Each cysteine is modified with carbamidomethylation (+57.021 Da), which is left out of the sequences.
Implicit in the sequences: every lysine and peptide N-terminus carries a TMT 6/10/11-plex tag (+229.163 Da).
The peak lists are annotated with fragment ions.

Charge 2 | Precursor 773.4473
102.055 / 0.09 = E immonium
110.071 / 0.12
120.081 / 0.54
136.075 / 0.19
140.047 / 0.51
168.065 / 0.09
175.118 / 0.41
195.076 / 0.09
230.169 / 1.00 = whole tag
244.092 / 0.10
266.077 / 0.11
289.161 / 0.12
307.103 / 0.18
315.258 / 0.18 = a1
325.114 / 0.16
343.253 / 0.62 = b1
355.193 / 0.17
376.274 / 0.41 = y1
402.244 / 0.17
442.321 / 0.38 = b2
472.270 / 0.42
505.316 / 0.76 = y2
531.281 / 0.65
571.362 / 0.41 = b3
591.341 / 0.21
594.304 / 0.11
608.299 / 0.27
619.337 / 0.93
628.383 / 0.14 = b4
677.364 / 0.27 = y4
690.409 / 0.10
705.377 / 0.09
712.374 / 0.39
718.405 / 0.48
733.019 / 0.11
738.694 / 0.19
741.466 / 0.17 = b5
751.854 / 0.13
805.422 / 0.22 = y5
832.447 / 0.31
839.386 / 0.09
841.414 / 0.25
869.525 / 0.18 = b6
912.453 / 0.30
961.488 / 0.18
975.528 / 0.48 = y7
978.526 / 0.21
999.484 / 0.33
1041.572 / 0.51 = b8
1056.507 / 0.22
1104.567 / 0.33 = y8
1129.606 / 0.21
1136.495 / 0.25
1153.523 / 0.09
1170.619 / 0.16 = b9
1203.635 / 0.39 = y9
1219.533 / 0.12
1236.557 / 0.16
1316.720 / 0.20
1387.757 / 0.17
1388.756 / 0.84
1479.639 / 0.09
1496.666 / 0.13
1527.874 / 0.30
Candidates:
1) LVEGLQGDEK (0.99)
Modifications: only the fixed ones
Elemental formula: C62[13C]8H118N14[15N]2O22
Monoisotopic mass: 1544.8816 Da
Share of listed intensity explained: 37%
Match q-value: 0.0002
Species: Nematostella vectensis
Observed mass: 1544.880 Da

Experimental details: The sample was taken from Nematostella vectensis. Sample conditions: material: decellularized mesoglea (extracellular matrix). For digestion, trypsin was used. Which instrument? Q Exactive.